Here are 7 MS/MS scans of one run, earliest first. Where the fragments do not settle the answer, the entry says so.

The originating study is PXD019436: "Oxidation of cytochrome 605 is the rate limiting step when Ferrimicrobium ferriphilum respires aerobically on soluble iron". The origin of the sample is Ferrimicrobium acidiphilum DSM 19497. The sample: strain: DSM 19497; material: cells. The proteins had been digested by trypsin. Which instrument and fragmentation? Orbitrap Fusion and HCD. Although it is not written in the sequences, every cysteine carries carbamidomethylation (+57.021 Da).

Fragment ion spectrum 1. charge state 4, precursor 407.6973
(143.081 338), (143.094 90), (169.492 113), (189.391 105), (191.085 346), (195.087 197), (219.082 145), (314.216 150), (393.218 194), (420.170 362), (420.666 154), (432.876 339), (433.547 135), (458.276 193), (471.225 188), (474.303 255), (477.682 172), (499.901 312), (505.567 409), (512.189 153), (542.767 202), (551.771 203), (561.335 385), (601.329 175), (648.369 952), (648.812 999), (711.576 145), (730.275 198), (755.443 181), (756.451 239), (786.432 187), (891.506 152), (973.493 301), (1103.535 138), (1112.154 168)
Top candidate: no confident match

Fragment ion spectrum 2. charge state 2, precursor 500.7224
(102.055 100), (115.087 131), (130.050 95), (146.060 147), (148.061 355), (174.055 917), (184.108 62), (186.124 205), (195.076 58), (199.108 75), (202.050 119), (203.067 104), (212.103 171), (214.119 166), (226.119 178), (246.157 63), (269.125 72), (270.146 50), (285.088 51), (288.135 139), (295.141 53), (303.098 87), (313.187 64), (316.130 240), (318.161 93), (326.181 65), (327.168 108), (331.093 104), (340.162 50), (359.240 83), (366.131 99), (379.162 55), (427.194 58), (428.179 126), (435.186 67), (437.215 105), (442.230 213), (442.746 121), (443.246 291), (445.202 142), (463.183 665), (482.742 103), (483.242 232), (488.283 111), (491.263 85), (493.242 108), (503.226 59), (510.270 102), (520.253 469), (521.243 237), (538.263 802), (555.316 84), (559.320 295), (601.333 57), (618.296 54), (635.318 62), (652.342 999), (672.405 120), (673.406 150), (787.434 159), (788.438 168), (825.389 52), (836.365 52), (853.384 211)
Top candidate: unidentified
Several fragments fit a peptide of similar m/z: NPDIAELAR (2+, m/z 499.77): b2 212.103, y2 246.157, y3 359.240, y4 488.283, y5 559.320, y6 672.405, y7 787.434

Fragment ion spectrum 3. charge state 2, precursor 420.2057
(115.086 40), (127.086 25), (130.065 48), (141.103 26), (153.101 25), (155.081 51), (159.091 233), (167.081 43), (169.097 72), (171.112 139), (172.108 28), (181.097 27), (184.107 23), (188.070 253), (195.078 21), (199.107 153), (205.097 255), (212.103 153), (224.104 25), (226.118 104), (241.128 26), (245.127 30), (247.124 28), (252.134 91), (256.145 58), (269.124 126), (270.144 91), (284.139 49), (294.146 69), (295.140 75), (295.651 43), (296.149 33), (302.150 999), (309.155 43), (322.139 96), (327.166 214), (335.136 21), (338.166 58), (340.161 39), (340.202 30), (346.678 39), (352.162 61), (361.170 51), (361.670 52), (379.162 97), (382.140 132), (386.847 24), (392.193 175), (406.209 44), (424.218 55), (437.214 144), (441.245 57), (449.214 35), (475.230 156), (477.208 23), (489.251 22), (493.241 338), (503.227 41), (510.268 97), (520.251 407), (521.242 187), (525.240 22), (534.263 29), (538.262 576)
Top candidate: not identified

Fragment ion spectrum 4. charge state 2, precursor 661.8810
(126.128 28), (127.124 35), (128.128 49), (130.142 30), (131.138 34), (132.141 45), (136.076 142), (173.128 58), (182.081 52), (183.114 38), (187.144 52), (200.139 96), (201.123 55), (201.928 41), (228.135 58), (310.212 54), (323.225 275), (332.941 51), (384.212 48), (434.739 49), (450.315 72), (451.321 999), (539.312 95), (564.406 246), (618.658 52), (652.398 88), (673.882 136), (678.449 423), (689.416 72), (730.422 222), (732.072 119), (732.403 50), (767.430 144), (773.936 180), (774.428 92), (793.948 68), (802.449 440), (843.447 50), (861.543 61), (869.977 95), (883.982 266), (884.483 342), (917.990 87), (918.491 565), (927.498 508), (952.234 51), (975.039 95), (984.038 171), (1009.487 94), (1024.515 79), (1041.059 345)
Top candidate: no reliable match

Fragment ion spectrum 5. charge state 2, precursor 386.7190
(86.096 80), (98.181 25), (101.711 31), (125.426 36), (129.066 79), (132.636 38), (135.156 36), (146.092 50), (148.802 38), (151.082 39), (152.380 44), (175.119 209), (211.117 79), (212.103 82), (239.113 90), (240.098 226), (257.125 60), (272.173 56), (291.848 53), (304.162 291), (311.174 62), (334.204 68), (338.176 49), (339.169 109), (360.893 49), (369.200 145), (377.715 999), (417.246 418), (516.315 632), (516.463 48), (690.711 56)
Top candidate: unidentified

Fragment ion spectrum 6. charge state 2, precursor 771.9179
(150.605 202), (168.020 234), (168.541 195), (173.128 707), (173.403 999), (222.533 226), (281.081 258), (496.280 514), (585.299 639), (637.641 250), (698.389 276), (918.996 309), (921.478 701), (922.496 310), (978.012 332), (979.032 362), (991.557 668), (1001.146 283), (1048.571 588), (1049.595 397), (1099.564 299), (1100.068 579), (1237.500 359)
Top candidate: FLSFGPPVIPEPSR (probable, 90%)
PTMs: none; Backbone bonds with an ion: 4 of 13; Source protein: Xylulose kinase (xylB, A0A0D8FQI2); Residues whose order the peaks leave open: F1-F4, P6-V8, P10-R14
Ions assigned:
(150.605 202) = unassigned, (168.020 234) = unassigned, (168.541 195) = unassigned, (173.128 707) = unassigned, (173.403 999) = unassigned, (222.533 226) = unassigned, (281.081 258) = unassigned, (496.280 514) = y9(2+), (585.299 639) = y5, (637.641 250) = unassigned, (698.389 276) = y6, (918.996 309) = unassigned, (921.478 701) = unassigned, (922.496 310) = unassigned, (978.012 332) = unassigned, (979.032 362) = unassigned, (991.557 668) = y9, (1001.146 283) = unassigned, (1048.571 588) = y10, (1049.595 397) = unassigned, (1099.564 299) = unassigned, (1100.068 579) = unassigned, (1237.500 359) = unassigned

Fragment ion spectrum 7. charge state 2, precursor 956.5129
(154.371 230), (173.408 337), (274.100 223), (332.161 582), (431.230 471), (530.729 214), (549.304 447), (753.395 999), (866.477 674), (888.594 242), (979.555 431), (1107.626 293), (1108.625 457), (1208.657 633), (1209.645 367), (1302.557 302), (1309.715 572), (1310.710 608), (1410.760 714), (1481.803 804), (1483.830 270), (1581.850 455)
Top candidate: unknown